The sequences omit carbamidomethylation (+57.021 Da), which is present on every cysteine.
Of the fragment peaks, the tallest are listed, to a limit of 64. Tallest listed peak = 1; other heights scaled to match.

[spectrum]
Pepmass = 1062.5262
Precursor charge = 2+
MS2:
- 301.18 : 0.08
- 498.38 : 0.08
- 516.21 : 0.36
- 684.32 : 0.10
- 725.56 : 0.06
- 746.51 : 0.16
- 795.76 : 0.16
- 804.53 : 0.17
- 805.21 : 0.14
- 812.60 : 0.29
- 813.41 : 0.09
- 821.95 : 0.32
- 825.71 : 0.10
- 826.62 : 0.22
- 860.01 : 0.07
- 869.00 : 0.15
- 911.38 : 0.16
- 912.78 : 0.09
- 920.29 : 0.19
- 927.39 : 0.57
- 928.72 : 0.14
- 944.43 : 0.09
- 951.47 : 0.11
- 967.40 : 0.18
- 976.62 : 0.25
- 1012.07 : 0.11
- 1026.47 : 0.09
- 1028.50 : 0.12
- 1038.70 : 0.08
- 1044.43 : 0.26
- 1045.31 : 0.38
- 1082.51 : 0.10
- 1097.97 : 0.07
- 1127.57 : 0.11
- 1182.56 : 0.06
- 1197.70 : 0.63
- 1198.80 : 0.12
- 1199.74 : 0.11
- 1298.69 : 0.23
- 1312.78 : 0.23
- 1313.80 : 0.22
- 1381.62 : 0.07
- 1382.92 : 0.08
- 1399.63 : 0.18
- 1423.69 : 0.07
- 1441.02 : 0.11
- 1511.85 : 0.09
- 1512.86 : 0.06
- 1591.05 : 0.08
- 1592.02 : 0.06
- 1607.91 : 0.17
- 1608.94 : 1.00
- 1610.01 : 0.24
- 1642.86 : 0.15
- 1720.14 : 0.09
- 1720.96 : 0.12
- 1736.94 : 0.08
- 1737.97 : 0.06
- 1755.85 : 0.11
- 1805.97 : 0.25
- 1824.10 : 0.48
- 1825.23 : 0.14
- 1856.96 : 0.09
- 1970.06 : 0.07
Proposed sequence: HYSQPAQDTGNVTNEITIK[Label:13C(6)15N(2)] [confident, 99%]
Explained intensity: 68%
Bond coverage: 13 of 18
Measured neutral mass: 2123.038 Da
Fragment ions:
ion	m/z
b2	301.18
b4-H2O	498.38
b4	516.21
b6	684.32
y6	725.56
y15++	805.21
b7	812.60
b7 13C	813.41
b15++	821.95
y7	826.62
y16-H2O++	860.01
y16++	869.00
y17++	912.78
b8	927.39
b9	1028.50
b11-NH3	1182.56
y11	1197.70
y11 13C	1198.80
b12	1298.69
y12	1312.78
y12 13C	1313.80
b13-H2O	1381.62
b13-NH3	1382.92
b13	1399.63
y13-NH3	1423.69
y13	1441.02
y14	1511.85
y14 13C	1512.86
y15-H2O	1591.05
y15	1608.94
y15 13C	1610.01
b15	1642.86
y16	1736.94
b16	1755.85
y17-H2O	1805.97
y17	1824.10
y17 13C	1825.23
b17	1856.96

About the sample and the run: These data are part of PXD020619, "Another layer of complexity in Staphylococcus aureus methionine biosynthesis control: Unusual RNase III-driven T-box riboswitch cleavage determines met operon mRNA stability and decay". The sample material stems from Staphylococcus aureus subsp. aureus str. Newman. Recorded for this sample: strain: Newman; material: cells; medium: chemically defined medium without methionine; treatment: methionine addition after methionine deprivation; dose: 10 mM methionine. Proteins were subjected to digestion with trypsin. Fragments were measured at unit resolution, so match them within 0.5 m/z.